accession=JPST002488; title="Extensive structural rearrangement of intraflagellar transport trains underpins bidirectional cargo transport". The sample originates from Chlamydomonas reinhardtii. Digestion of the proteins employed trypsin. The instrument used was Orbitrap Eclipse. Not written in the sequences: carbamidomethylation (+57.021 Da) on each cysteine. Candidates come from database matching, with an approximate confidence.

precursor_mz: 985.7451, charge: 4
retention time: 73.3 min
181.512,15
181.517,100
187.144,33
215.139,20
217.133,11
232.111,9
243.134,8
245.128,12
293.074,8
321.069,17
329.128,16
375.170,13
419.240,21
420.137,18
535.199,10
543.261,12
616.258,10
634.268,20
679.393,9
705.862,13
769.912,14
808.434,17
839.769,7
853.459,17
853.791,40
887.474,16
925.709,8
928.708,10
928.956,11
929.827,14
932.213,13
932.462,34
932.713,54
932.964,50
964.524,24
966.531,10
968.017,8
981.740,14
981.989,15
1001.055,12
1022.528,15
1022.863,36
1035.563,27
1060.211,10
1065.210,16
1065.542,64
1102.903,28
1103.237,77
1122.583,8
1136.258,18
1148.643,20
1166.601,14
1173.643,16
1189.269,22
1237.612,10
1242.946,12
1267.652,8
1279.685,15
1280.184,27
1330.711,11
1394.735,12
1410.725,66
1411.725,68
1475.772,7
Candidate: TLCCVLENYQTPDGVRVPDALKPFMAGVEFIPFR
Match probability: 99%
Modifications: only the fixed ones | Explained intensity: 61% | Protein: serine--tRNA ligase (CHLRE_03g189400v5, A8IRT6) | Location: 408-441 | Species: Chlamydomonas reinhardtii | Measured neutral mass: 3938.951 Da | Residues the ladder does not order: T1-L2, E7-N8, Q10-T11, P12-D13, G14-V17, P18-L21, P23-F24, G27-V28, F30-I31, P32-R34
Peak annotations: 419.24 y3, 679.39 y5, 808.43 y6, 964.52 y8, 1035.56 y9, 1166.60 y10, 1410.73 y12, 705.86 y12(2+), 769.91 y13(2+), 968.02 y17(2+), 1173.64 y21(2+), 1279.69 y23(2+), 853.46 y23(3+), 929.83 y25(3+), 1475.77 y26(2+), 1065.21 y28(3+), 1102.90 y29(3+), 1189.27 y31(3+), 932.21 y32(4+), 215.14 b2, 375.17 b3, 535.20 b4, 634.27 b5, 616.26 b5-H2O, 187.14 a2, 420.14 internal-CCV, 853.79 y23(3+) isotope, 932.46 y32(4+) isotope, 932.71 y32(4+) 2nd isotope, 932.96 y32(4+) 3rd isotope, 1103.24 y29(3+) isotope, 1280.18 y23(2+) isotope, 1411.73 y12 isotope